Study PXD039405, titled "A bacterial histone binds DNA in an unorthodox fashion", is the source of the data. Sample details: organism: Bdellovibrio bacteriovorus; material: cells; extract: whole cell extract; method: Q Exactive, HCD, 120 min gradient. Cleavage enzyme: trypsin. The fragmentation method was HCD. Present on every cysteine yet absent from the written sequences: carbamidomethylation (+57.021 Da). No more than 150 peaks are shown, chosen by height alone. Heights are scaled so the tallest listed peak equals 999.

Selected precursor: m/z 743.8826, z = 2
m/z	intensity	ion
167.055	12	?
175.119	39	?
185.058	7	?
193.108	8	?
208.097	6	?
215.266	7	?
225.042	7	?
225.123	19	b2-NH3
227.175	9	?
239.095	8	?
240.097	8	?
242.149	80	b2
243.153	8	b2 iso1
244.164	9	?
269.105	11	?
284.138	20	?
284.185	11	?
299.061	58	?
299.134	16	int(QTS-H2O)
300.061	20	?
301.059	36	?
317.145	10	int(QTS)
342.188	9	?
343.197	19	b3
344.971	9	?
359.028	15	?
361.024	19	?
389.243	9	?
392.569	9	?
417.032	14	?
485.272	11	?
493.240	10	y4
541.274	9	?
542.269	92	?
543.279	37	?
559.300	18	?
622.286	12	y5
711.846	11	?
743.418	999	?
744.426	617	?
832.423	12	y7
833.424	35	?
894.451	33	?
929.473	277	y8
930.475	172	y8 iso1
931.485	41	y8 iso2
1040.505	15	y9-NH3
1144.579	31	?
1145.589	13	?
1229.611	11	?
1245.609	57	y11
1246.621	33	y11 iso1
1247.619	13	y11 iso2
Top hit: LQTSQPPLENTMK (99%)
Chemical formula: C63H107N17O22S | Calculated mass: 1485.7497 Da | Mass error: +0.6 ppm | Cleavages seen: 6 of 12 | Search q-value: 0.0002 | Protein: Adenine deaminase (ade, Q6MJY0) | Protein's organism: Bdellovibrio bacteriovorus | Residues the ladder does not order: L1-Q2, S4-Q5, P7-L8, N10-K13